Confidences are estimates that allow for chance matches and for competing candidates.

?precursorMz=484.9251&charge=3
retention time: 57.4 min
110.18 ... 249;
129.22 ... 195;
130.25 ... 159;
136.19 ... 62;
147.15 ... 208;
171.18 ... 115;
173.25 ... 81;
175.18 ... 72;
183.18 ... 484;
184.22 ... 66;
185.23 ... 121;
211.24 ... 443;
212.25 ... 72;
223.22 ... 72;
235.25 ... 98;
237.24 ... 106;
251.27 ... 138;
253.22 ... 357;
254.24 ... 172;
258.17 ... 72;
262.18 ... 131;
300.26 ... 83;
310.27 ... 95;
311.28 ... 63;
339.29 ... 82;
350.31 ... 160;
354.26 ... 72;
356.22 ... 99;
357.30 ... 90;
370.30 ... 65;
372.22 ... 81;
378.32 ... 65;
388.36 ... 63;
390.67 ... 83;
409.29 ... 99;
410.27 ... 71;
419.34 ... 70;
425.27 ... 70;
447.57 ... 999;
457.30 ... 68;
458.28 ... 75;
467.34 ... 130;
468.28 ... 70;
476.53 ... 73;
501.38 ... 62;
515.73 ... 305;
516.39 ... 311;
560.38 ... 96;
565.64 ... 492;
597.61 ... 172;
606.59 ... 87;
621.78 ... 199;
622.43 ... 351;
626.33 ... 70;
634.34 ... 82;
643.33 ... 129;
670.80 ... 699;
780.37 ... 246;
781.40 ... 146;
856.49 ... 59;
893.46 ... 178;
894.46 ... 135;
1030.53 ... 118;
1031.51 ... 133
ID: LPLVHLHW(diox)YDK - 90%
Share of listed intensity explained: 54%; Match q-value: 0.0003; Residues the ladder does not order: none
Assigned peaks: 147.15: y1 | 262.18: y2 | 425.27: y3 | 643.33: y4 | 780.37: y5 | 390.67: y5^2+ | 893.46: y6 | 1030.53: y7 | 515.73: y7^2+ | 565.64: y8^2+ | 621.78: y9^2+ | 670.80: y10^2+ | 211.24: b2 | 560.38: b5 | 129.22: y1-H2O | 626.33: y4-NH3 | 183.18: a2 | 447.57: y6^2+ or y10^3+ | 110.18: immonium H | 136.19: immonium Y | 781.40: y5 M+1

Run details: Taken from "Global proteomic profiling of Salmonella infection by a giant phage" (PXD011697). The proteins had been digested by trypsin. Measured on Orbitrap Fusion Lumos. Fragment m/z values are accurate only to about 0.5.